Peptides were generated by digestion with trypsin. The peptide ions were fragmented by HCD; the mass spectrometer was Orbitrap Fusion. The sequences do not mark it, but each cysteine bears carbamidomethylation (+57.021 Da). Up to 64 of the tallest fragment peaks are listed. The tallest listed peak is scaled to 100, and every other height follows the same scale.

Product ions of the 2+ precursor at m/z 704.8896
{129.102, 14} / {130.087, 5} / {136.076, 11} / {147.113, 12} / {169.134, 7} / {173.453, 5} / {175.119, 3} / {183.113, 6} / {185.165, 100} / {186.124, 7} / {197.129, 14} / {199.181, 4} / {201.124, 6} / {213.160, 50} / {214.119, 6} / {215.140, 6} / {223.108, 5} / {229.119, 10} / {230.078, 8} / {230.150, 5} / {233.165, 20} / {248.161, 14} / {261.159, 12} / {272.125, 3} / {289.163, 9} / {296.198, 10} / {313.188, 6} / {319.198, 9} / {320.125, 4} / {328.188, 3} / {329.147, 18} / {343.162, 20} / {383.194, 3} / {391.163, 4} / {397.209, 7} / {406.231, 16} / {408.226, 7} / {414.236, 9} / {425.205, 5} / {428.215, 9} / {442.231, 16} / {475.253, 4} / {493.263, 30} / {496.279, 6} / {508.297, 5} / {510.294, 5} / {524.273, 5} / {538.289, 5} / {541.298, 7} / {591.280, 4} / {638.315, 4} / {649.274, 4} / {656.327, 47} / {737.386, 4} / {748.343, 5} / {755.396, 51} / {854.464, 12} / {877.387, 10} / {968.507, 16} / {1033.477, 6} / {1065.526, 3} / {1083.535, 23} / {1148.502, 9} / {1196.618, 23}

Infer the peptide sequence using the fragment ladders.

Neutral mass 1407.765 Da (precursor m/z 704.8896, 2+).

y ladder, starting at 19.018 for water plus a proton, read from the C-terminus:
y1 147.113: +128.095 = K
y2 248.161: +101.048 = T
y3 319.198: +71.037 = A
y4 406.231: +87.033 = S
y5 493.263: +87.032 = S
y6 656.327: +163.064 = Y
y7 755.396: +99.069 = V
y8 854.464: +99.068 = V
y9 968.507: +114.043 = N
y10 1083.535: +115.028 = D
y11 1196.618: +113.083 = L/I
Subtracting the last y ion from MH+: 212.15 = maybe L/I + V; order not shown

These steps get as far as <212.15>LDNVVYSSATK, leaving the gaps open. L = Leu or Ile.

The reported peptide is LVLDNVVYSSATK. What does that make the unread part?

212.15 = LV (calculated 212.152)
Calculated mass 1407.761 Da; observed 1407.765 Da.

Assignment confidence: secure
Peak labels: 129.10: y1-H2O | 130.09: y1-NH3 | 136.08: immonium Y | 147.11: y1 | 185.17: a2 | 186.12: NV-CO internal | 201.12: LD-CO internal | 213.16: b2 | 214.12: NV internal | 229.12: LD internal | 230.08: DN internal | 230.15: y2-H2O | 248.16: y2 | 313.19: NVV internal | 319.20: y3 | 328.19: VLD internal | 329.15: DNV internal | 343.16: LDN internal | 406.23: y4 | 428.22: DNVV internal | 442.23: VLDN internal | 475.25: y5-H2O | 493.26: y5 | 538.29: b5-NH3 | 638.32: y6-H2O | 656.33: y6 | 737.39: y7-H2O | 755.40: y7 | 854.46: y8 | 968.51: y9 | 1065.53: y10-H2O | 1083.54: y10 | 1196.62: y11